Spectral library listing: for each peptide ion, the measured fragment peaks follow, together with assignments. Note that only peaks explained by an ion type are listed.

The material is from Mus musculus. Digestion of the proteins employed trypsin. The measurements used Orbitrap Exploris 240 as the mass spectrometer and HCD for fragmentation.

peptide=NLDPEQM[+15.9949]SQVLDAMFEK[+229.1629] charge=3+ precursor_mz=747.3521
120.079 ... 42 imm(F)
200.136 ... 39 a2
201.120 ... 5 int(LD-CO)
211.105 ... 18 b2-NH3
228.131 ... 45 b2
229.115 ... 12 int(LD)
230.167 ... 37 cleaved tag
326.129 ... 8 b3-NH3
343.156 ... 16 b3
355.156 ... 13 int(PEQ)
376.270 ... 68 y1
487.301 ... 5 y2-H2O
502.189 ... 14 int(PEQM[+15.9949])
505.310 ... 71 y2
652.376 ... 100 y3
697.303 ... 6 b6
717.275 ... 12 int(PEQM[+15.9949]SQ)
783.413 ... 36 y4
816.340 ... 7 a7
844.336 ... 11 b7
854.452 ... 17 y5
931.365 ... 7 b8
969.474 ... 19 y6
1059.424 ... 11 b9
1082.557 ... 10 y7
1158.485 ... 5 b10
Reliability: secure, 99%